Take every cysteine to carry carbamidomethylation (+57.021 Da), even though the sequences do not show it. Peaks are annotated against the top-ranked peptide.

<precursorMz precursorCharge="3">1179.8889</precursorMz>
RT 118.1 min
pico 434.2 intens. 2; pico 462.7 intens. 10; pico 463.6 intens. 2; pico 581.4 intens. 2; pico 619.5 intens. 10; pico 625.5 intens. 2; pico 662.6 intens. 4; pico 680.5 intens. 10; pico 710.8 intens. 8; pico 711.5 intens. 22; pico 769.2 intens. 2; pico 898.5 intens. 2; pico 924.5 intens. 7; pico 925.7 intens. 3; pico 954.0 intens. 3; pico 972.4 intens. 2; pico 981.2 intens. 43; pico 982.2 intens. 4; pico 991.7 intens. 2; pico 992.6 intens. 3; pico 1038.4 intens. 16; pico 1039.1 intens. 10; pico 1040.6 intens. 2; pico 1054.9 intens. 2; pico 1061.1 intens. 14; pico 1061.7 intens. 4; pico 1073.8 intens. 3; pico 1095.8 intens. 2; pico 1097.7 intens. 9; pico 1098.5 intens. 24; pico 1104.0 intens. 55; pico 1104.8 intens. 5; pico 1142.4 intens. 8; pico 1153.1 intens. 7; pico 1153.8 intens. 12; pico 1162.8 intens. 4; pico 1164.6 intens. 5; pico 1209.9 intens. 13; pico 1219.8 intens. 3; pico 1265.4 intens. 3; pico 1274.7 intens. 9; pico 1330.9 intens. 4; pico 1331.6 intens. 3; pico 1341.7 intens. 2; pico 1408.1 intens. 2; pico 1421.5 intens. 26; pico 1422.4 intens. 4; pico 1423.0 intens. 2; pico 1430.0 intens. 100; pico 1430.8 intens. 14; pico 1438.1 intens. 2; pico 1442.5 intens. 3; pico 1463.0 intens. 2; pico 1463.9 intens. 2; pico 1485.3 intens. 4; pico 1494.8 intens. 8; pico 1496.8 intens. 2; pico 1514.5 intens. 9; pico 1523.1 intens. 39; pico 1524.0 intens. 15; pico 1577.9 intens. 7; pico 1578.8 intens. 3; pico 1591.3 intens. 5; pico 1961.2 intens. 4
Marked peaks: 462.7 y7++, 619.5 y10++, 680.5 b6, 711.5 y12++, 924.5 y7, 925.7 y7 isotope, 981.2 y17++, 991.7 b9, 992.6 b18-H2O++, 1038.4 y18++, 1061.1 y28+++, 1104.0 y29+++, 1153.1 y20++, 1209.9 y21++, 1421.5 y12, 1422.4 y12 isotope, 1430.0 y25++, 1485.3 y26-H2O++, 1514.5 b28++, 1523.1 y27++, 1577.9 b14, 1578.8 b14 isotope
First choice: LDEK[Label:13C(6)15N(2)]GEPTLELNDDGGYFDLAPTDLGENCR[Label:13C(6)15N(4)]R[Label:13C(6)15N(4)]
Estimated probability: 99%
Theoretical neutral mass: 3536.6360 Da; Precursor mass error: +2.5 ppm; Matched intensity: 66%; Stretches of unproven order: L1-D2, G5-E6, P7-L9, N12-D13, G15-D19, L20-A21, P22-D24, L25-N28, C29-R31

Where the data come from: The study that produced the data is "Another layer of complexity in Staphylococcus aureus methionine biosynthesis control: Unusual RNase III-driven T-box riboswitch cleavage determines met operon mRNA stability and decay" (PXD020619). The sample analysed here came from Staphylococcus aureus subsp. aureus str. Newman. Digestion was done with trypsin. Precursor fragmentation: CID. Fragments were measured at unit resolution, so match them within 0.5 m/z.